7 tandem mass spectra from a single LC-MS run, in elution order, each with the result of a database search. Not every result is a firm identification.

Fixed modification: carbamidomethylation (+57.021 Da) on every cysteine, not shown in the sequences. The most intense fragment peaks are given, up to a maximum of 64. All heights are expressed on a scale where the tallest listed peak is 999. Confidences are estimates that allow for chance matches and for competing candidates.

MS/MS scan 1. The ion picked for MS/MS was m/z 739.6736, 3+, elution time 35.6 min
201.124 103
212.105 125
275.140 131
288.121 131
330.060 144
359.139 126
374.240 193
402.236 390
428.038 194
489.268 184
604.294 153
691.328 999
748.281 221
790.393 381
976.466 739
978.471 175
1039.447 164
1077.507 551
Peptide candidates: no peptide assigned

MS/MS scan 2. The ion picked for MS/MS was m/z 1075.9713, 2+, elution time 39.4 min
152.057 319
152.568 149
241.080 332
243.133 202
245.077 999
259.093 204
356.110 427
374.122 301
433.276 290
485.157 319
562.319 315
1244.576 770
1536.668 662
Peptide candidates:
1. EEDELGYATSTDYDETGKK, high, 90%
Organism: Bacillus subtilis
Fragment annotation:
ion	m/z
b2-H2O	241.080
int(EL)	243.133
int(ED)	245.077
b2	259.093
b3-H2O	356.110
b3	374.122
y4	433.276
b4-H2O	485.157
y5	562.319
y11	1244.576

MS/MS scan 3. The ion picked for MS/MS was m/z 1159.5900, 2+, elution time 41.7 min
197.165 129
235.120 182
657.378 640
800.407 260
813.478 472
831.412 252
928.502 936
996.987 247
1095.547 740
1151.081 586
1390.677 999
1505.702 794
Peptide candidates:
1. REGYIIGVHYSDDRPHLYK, low, 60%
Fragment annotation:
ion	m/z
int(PH)	235.120
y5	657.378
y6	813.478
b14++	831.412
y7	928.502
p-NH3++	1151.081
b12	1390.677
b13	1505.702

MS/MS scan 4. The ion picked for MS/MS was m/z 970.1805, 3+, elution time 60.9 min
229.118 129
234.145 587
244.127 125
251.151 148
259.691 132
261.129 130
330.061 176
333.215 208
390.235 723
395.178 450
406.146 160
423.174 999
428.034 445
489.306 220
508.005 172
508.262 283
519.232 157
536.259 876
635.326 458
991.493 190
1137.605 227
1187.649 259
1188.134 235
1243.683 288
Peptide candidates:
1. NGGGHIVSISSLGSIRYLENYTTVGVSK, high, 90%
Organism: Bacillus subtilis
Fragment annotation:
ion	m/z
y2	234.145
int(HI)	251.151
y3	333.215
y4	390.235
a5	395.178
b5-NH3	406.146
b5	423.174
y5	489.306
a6	508.262
b6-NH3	519.232
b6	536.259
b7	635.326
b11-H2O	991.493
y21++	1137.605
y23++	1243.683

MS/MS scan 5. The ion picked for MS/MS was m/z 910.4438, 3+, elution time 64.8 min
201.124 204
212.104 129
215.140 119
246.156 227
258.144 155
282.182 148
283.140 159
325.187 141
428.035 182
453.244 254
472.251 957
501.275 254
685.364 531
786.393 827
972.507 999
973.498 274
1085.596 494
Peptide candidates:
1. VTVEYYGAQT(+79.97)PLNQLSSINVPEAR, low, 55%
2. VTVEYY(+79.97)GAQTPLNQLSSINVPEAR, very low, 15%
3. VTVEY(+79.97)YGAQTPLNQLSSINVPEAR, very low, 15%
The fragments leave the site open.
Organism: Bacillus subtilis
Fragment annotation (first sequence):
ion	m/z
b2	201.124
y2	246.156
b3-H2O	282.182
int(PLN)	325.187
int(PLNQ)	453.244
y4	472.251
y6	685.364
y9	972.507
y10	1085.596

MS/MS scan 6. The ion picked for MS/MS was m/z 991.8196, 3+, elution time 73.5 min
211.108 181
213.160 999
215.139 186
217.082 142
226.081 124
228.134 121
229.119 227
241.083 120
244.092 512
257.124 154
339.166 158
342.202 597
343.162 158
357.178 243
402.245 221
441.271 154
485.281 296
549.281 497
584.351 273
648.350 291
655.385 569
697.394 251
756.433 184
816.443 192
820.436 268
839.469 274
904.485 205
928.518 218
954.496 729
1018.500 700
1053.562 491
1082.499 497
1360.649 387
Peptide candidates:
1. LVEVQQTSAMLTTFNEVDM(+15.99)TAVM(+15.99)NLR, high, 90%
Organism: Bacillus subtilis
Fragment annotation:
ion	m/z
b2	213.160
int(EVQ-H2O)	339.166
b3	342.202
int(NEV)	343.162
int(EVQ)	357.178
y3	402.245
b4	441.271
y4-CH4SO	485.281
y4	549.281
y5-CH4SO	584.351
y5	648.350
y6-CH4SO	655.385
b6	697.394
y7-CH4SO	756.433
y7	820.436
y9-CH4SO	1018.500
y9	1082.499
y12-CH4SO	1360.649

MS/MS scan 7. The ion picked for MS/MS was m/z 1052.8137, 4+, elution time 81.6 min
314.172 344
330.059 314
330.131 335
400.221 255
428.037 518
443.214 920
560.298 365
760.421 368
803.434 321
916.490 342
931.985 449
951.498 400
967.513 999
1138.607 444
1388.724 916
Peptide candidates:
1. LAEEVTSLVHGREALEQAINISQALFSGNIKELSAQDVK, low, 60%
Fragment annotation:
ion	m/z
b3	314.172
int(AEE)	330.131
int(ISQA)	400.221
b4	443.214
y7	760.421
b15++	803.434
b17++	931.985

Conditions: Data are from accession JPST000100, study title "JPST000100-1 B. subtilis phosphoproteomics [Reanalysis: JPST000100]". The sample was taken from Bacillus subtilis. Sample conditions: extract: phosphopeptide enrichment. The peptides come from proteins digested with trypsin. Analysis was carried out on TripleTOF 5600.